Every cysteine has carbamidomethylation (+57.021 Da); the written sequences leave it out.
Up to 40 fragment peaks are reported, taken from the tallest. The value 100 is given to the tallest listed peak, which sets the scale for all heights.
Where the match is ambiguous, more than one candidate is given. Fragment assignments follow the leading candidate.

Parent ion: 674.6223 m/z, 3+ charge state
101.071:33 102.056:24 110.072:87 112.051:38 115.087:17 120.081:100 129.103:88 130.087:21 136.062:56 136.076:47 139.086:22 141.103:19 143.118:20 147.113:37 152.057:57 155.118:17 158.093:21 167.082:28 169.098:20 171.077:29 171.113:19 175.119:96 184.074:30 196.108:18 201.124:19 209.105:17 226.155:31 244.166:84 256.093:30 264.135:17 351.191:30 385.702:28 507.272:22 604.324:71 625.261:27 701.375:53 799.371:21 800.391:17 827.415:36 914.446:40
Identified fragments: no assignments
Peptide candidates: unassigned

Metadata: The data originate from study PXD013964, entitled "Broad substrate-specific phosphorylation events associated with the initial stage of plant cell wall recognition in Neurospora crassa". The sample analysed here came from Neurospora crassa. Sample conditions: strain: FGSC 2489; genotype: wild type; medium: Vogel's salts, pre-grown on 2% sucrose; treatment: D-xylose; dose: 2 mM; time: 2 minute; extract: IMAC phosphopeptide enrichment. MS/MS acquired on Q Exactive.